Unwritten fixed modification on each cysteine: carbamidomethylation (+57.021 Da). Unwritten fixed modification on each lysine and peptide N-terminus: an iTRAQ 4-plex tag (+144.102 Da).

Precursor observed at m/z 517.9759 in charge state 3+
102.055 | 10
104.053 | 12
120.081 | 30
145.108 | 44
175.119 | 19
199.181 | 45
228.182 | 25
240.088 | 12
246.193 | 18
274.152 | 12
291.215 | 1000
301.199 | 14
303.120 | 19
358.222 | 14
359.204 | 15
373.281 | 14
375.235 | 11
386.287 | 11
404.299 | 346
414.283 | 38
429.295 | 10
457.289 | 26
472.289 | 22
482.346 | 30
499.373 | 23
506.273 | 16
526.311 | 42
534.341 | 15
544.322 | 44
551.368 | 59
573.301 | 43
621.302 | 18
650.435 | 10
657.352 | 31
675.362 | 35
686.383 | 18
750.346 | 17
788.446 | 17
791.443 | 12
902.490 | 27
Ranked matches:
* GVGVSMLNVFLK, 0.99
PTMs: only the fixed ones
Chemical formula: C66[13C]6H122N16[15N]2O17S
Monoisotopic mass: 1550.9098 Da
Error: -2.5 ppm
Source protein: Cytochrome c oxidase subunit 6A1, mitochondrial (Cox6a1, P43024)
Location: 51-62
Protein's organism: Mus musculus
Order taken from the database: G1-V2
Fragment assignments:
291.215 y1
404.299 y2
551.368 y3
544.322 b5
145.108 cleaved tag
526.311 b5-18
675.362 b6
657.352 b6-18
120.081 imm(F)
902.490 b8
457.289 b4
788.446 b7
534.341 y3-17
301.199 b2
358.222 b3
104.053 imm(M)
386.287 y2-18
650.435 y4
429.295 a4

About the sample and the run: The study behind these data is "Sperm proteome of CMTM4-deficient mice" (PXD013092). Source species: Mus musculus. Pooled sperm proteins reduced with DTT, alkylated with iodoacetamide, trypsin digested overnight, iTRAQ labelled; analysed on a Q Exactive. The sample: material: sperm; itraq mix: Cmtm4 knockout and wild type. Enzyme used for proteolysis: trypsin. MS used: Q Exactive.